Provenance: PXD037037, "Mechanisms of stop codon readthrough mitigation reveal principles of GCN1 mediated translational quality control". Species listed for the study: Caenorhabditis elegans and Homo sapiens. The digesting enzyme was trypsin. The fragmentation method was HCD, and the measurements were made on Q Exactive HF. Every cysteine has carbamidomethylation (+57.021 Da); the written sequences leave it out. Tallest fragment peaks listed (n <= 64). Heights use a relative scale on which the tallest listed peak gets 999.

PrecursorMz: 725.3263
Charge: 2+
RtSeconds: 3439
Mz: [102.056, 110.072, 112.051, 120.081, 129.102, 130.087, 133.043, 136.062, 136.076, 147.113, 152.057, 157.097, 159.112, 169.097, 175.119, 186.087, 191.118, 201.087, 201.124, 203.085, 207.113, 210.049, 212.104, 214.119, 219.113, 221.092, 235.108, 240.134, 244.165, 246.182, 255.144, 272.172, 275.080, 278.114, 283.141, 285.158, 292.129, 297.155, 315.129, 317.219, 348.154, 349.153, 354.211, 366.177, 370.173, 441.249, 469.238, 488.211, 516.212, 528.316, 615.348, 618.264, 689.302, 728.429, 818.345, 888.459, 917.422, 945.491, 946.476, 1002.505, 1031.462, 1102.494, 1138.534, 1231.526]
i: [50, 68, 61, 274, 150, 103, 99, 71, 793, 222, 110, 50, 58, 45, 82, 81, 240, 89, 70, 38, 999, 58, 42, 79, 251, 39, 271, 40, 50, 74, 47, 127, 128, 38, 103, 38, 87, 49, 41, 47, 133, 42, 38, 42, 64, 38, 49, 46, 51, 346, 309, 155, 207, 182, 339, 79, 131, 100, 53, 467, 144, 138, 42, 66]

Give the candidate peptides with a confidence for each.
FAEANVEAGQ(deam)CPR - fairly confident

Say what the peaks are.
imm. E = 102.056, imm. F = 120.081, imm. C(cam) = 133.043, y1 = 175.119, a2 = 191.118, b2 = 219.113, y2-NH3 = 255.144, y2 = 272.172, int. ANV = 285.158, int. EAN = 315.129, b3 = 348.154, b5-NH3 = 516.212, y5 = 618.264, y6 = 689.302, y7 = 818.345, y8 = 917.422, y9 = 1031.462, y10 = 1102.494, y11 = 1231.526

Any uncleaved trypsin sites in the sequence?
No missed sites.

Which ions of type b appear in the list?
b2 and b3.

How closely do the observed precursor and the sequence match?
The error is +1.8 ppm, given a calculated m/z of 725.3250.

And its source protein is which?
Transmembrane protein (CELE_F13D12.5, Q19393, Caenorhabditis elegans), residues 47 to 59.